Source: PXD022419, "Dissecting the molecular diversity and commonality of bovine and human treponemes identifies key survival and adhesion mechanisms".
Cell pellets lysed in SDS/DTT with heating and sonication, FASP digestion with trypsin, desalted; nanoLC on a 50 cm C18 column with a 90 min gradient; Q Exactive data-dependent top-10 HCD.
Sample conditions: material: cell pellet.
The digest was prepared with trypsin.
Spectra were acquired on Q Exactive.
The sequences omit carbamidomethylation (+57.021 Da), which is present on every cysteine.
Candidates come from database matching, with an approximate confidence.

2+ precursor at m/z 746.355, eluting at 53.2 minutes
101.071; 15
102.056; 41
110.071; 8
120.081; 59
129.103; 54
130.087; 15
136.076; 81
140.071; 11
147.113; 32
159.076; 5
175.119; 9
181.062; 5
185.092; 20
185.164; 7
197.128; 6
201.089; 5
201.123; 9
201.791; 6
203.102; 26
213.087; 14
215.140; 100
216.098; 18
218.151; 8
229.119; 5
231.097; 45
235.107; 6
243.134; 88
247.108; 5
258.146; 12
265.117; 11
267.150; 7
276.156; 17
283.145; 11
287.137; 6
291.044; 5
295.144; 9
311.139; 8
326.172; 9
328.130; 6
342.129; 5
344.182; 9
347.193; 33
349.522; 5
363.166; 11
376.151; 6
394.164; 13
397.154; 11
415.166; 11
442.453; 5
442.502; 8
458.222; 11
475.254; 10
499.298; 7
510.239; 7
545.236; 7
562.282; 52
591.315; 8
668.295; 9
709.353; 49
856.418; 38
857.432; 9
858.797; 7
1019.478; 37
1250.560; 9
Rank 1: IETEYFFSQAEK (secure, 99%)
Elemental formula: C69H98N14O23 | Bond coverage: 10 of 11 | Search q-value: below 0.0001 | Observed mass: 1490.695 Da | Residues whose order the peaks leave open: I1-E2
Peaks accounted for:
101.071; 15 "imm Q"
102.056; 41 "imm E"
110.071; 8 "unknown"
120.081; 59 "imm F"
129.103; 54 "y(1)-H2O"
130.087; 15 "y(1)-NH3"
136.076; 81 "imm Y"
140.071; 11 "unknown"
147.113; 32 "y(1)"
159.076; 5 "unknown"
175.119; 9 "unknown"
181.062; 5 "unknown"
185.092; 20 "unknown"
185.164; 7 "unknown"
197.128; 6 "unknown"
201.089; 5 "internal AE"
201.123; 9 "unknown"
201.791; 6 "unknown"
203.102; 26 "internal ET-CO"
213.087; 14 "internal ET-H2O"
215.140; 100 "a(2)"
216.098; 18 "internal SQ"
218.151; 8 "unknown"
229.119; 5 "unknown"
231.097; 45 "internal ET"
235.107; 6 "internal FS"
243.134; 88 "b(2)"
247.108; 5 "unknown"
258.146; 12 "y(2)-H2O"
265.117; 11 "unknown"
267.150; 7 "internal FF-CO"
276.156; 17 "y(2)"
283.145; 11 "internal YF-CO"
287.137; 6 "internal SQA"
291.044; 5 "unknown"
295.144; 9 "internal FF"
311.139; 8 "internal YF"
326.172; 9 "b(3)-H2O"
328.130; 6 "unknown"
342.129; 5 "unknown"
344.182; 9 "b(3)"
347.193; 33 "y(3)"
349.522; 5 "unknown"
363.166; 11 "internal FSQ"
376.151; 6 "internal TEY-H2O"
394.164; 13 "internal TEY"
397.154; 11 "unknown"
415.166; 11 "unknown"
442.453; 5 "unknown"
442.502; 8 "unknown"
458.222; 11 "y(4)-NH3"
475.254; 10 "y(4)"
499.298; 7 "unknown"
510.239; 7 "y(8)(2+)"
545.236; 7 "internal YFFS"
562.282; 52 "y(5)"
591.315; 8 "unknown"
668.295; 9 "unknown"
709.353; 49 "y(6)"
856.418; 38 "y(7)"
857.432; 9 "unknown"
858.797; 7 "unknown"
1019.478; 37 "y(8)"
1250.560; 9 "unknown"